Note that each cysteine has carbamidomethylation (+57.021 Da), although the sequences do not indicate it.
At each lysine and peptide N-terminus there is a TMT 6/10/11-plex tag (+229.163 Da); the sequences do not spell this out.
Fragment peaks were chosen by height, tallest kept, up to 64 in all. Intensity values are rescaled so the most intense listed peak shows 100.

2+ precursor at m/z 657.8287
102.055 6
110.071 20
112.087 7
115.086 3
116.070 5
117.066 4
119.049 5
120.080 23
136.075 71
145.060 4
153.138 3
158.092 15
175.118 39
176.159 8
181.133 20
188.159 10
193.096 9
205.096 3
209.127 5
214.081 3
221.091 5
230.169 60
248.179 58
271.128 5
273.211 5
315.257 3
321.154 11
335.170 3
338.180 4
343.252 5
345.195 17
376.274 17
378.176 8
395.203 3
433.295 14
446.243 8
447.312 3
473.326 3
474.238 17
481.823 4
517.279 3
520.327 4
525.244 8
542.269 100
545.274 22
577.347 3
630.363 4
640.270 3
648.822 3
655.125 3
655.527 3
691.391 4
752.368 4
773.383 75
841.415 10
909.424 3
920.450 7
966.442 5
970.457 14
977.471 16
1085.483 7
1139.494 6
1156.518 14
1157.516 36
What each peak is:
* 102.055 = imm E
* 112.087 = imm R-NH3
* 120.080 = imm F
* 136.075 = imm Y
* 158.092 = y1-NH3
* 175.118 = y1
* 193.096 = int. GY-CO
* 205.096 = int. FG
* 221.091 = int. GY
* 230.169 = tag ion
* 321.154 = y2-NH3
* 338.180 = y2
* 345.195 = b1
* 378.176 = y3-NH3
* 395.203 = y3
* 446.243 = a2
* 474.238 = b2
* 517.279 = a3
* 525.244 = y4-NH3
* 542.269 = y4
* 545.274 = b3
* 640.270 = y5-NH3
* 648.822 = precursor-H2O++
* 752.368 = y6-H2O
* 773.383 = b5
* 841.415 = y7
* 920.450 = b6
* 970.457 = y8
* 977.471 = b7
Best match: DEALDFGYR [confident]
Modifications: only the fixed ones
Formula: C56[13C]4H88N13[15N]O19
Precursor error: -2.0 ppm
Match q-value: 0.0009
Taxon: Nematostella vectensis
Neutral mass: 1313.643 Da
Order not shown by the fragments: L4-D5

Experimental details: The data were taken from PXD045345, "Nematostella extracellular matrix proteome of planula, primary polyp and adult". The material is from Nematostella vectensis. Sample conditions: material: decellularized mesoglea (extracellular matrix). The proteins underwent trypsin digestion. Spectrometer: Q Exactive.